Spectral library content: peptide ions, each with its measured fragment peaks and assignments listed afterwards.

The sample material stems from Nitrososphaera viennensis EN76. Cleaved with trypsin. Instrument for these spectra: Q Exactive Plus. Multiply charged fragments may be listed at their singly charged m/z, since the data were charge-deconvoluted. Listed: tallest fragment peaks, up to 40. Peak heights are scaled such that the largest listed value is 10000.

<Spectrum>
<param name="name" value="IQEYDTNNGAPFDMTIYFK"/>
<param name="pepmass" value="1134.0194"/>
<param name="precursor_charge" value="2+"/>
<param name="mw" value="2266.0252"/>
<mzs>183.08 200.10 223.30 225.12 240.10 242.15 258.11 294.18 371.19 387.17 454.12 457.25 504.21 570.33 577.26 592.24 639.93 671.38 687.31 699.38 702.37 705.33 774.36 802.42 913.51 914.52 917.44 984.54 985.55 1038.49 1084.62 1161.56 1232.60 1289.63 1403.65 1517.71 1619.77 1885.92 1886.95 2025.87</mzs>
<intensities>365 2747 742 928 577 4590 2213 1901 2795 405 325 1578 374 571 330 477 332 598 771 5630 338 656 382 1525 399 712 391 517 808 429 697 10000 583 2500 894 941 460 447 1450 773</intensities>
<annotation>"" "" "" "b2-NH3" "int(QE-H2O)" "b2" "int(QE)" "y2" "b3" "" "" "y3" "" "y4" "" "int(PFDMT)" "" "y5" "" "" "" "" "" "y6" "" "" "y7" "" "" "" "" "y9" "y10" "y11" "y12" "y13" "" "" "" "y17"</annotation>
</Spectrum>
ID confidence: 0.99

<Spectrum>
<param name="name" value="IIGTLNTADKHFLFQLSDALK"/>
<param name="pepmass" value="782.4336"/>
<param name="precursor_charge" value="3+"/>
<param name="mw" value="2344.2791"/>
<mzs>185.16 188.67 199.18 200.14 227.18 251.12 254.15 260.20 267.11 275.21 279.12 284.20 331.23 367.23 533.29 610.32 646.38 774.43 867.46 920.45 921.50 924.48 968.01 981.02 1012.56 1013.63 1032.56 1034.59 1051.56 1181.66 1200.93 1318.71 1703.90 2119.12 2220.84</mzs>
<intensities>480 269 10000 531 2346 1017 515 475 449 262 276 391 808 384 332 277 523 672 302 295 2039 825 288 560 284 289 386 1797 822 962 320 362 335 7920 331</intensities>
<annotation>"" "" "a2" "" "b2" "" "" "y2" "" "" "" "b3" "y3" "b4-H2O" "y5" "" "y6" "y7" "y15^2" "" "y8" "y16^2" "" "y17^2" "" "" "" "y9" "y19-NH3^2" "y10" "" "y11" "" "y19" ""</annotation>
</Spectrum>
ID confidence: 0.99

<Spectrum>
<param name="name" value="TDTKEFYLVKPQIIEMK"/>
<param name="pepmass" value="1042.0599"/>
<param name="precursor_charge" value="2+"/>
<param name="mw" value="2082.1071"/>
<mzs>147.11 212.14 226.12 229.08 230.15 252.11 278.15 288.12 339.20 381.17 389.19 407.20 446.22 452.29 467.30 520.28 557.26 575.27 722.33 840.47 858.48 885.40 934.04 934.52 986.57 998.48 1010.46 1010.98 1085.64 1086.63 1097.55 1163.48 1198.73 1199.75 1347.58 1361.80 1362.79 1508.85 1637.89 1776.99</mzs>
<intensities>1298 833 1383 746 3499 5078 2053 1733 1302 1556 1727 1312 850 685 740 2201 1565 4006 2496 676 10000 2290 684 2263 5723 1721 2556 1654 3518 1244 3684 1201 2686 1064 669 2747 2722 5166 2661 741</intensities>
<annotation>"y1" "int(TK-H2O)" "int(PQ)" "" "int(TK)" "" "y2" "" "int(PQI)" "" "y3-H2O" "y3" "b4" "int(PQII)" "int(KPQI)" "y4" "b5-H2O" "b5" "b6" "y7-H2O" "y7" "b7" "" "" "y8" "b8" "" "" "y9" "" "b9" "" "y10" "" "" "y11" "" "y12" "y13" ""</annotation>
</Spectrum>
ID confidence: 0.99